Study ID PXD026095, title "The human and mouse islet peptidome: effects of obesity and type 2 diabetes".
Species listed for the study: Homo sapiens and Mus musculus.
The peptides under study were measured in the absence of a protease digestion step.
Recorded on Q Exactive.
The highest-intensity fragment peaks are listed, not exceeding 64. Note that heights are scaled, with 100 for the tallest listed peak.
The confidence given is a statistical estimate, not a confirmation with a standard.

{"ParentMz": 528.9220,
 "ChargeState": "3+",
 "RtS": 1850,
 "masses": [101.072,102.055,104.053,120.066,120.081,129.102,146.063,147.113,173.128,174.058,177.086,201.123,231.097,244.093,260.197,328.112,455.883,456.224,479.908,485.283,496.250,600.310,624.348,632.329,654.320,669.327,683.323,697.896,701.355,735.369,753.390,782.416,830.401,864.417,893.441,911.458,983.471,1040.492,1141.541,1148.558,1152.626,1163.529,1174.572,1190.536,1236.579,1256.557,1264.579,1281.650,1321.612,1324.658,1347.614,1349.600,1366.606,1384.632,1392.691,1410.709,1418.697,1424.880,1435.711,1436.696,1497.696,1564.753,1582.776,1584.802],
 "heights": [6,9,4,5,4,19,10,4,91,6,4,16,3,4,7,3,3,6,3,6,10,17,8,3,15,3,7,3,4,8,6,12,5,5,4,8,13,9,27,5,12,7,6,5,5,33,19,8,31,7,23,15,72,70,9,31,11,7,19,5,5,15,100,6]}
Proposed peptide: SLQDTEEKSRSFSA
Posterior probability: 99%
Next best: none
Mods: none | Chemical formula: C65H105N19O27 | Theoretical neutral mass: 1583.7427 Da | Error: +0.9 ppm | Explained intensity: 45% | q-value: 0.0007 | From protein: Pro-glucagon (GCG, P01275) | Position in protein: 22-35 | Species: Homo sapiens
Fragment assignments: y2 177.086, y6 654.320, y7 782.416, y8 911.458, y8(2+) 456.224, y9 1040.492, y10 1141.541, y11 1256.557, y12 1384.632, y13 1497.696, b2 201.123, b10 1174.572, y8-18 893.441, y12-18 1366.606, a2 173.128, internal-TE 231.097, internal-QD 244.093, immonium Q 101.072, immonium E 102.055, immonium F 120.081